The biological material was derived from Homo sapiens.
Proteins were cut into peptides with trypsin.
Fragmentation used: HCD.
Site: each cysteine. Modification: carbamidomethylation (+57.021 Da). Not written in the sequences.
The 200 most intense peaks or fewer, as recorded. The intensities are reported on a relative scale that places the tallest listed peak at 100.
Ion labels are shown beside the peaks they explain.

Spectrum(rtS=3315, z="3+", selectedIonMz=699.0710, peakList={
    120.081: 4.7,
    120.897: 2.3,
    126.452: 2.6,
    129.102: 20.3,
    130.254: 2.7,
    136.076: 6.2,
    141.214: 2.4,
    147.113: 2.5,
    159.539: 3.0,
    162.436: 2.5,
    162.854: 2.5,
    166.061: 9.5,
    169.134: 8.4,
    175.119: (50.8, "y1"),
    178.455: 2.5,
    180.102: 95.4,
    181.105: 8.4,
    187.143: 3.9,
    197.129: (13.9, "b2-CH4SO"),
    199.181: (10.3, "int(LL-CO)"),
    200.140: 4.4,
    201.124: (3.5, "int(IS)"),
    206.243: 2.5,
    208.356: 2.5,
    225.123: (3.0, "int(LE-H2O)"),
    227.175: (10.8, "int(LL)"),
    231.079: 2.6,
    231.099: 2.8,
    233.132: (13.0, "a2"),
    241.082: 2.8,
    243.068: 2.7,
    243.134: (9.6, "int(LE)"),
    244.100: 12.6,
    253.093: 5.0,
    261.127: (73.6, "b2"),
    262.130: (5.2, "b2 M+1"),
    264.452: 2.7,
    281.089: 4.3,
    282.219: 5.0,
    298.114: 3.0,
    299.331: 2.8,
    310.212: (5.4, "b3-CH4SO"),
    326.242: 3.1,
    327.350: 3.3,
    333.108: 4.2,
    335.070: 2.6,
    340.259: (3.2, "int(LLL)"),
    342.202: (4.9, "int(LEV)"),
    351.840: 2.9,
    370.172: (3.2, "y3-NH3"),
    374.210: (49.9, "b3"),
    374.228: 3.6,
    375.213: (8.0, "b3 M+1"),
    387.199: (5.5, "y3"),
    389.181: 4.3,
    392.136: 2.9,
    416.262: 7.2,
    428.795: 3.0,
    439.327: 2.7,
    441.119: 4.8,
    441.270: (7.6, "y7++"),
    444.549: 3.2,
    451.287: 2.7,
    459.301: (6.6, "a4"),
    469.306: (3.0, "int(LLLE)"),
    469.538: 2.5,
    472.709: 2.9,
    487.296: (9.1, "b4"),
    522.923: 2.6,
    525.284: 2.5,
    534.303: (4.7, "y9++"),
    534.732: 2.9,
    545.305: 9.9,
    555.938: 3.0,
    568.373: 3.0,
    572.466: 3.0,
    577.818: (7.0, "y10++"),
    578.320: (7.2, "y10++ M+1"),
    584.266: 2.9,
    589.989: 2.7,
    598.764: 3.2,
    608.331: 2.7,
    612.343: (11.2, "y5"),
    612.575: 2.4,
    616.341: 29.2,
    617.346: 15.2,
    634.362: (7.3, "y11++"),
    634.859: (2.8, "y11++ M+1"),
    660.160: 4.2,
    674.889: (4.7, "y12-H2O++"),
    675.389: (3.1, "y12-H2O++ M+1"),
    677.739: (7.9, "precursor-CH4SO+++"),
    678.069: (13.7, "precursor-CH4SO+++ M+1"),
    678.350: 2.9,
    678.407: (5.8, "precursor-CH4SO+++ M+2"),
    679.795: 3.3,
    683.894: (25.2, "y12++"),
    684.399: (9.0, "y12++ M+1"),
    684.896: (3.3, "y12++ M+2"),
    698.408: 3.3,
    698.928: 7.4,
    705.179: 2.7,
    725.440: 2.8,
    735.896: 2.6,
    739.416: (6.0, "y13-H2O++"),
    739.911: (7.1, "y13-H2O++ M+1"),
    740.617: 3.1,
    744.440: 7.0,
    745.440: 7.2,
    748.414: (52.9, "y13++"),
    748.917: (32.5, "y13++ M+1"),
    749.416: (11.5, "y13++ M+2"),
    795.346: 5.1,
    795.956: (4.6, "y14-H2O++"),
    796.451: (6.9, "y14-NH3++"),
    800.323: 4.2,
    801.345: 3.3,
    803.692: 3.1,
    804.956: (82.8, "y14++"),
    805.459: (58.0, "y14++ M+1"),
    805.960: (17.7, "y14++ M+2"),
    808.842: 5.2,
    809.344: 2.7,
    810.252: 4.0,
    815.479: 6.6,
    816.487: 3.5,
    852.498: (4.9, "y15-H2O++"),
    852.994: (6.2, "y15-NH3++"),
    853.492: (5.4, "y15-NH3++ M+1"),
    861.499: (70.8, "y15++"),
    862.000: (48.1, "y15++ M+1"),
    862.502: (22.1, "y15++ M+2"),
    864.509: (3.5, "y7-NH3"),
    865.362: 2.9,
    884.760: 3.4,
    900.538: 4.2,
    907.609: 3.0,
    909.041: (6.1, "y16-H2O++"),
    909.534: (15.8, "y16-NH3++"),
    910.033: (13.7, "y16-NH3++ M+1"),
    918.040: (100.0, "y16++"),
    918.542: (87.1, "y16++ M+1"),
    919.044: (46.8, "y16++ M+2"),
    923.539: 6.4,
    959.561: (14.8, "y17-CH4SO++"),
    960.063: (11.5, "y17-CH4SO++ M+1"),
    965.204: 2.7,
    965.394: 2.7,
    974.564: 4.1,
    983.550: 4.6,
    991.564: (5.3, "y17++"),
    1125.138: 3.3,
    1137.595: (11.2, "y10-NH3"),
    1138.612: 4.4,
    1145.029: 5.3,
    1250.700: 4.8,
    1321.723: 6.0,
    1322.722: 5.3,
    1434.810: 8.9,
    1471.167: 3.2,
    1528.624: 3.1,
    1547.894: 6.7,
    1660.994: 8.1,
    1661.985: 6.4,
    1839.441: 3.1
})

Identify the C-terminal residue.
Arginine (R)

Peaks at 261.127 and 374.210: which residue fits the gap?
Observed difference: 113.083. Matching residue: leucine or isoleucine (L/I). Residue mass: 113.084.

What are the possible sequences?
LM(ox)LLLEVISGERLPKPDR - 90%

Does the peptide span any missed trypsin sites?
Number missed: 1, directly after R12.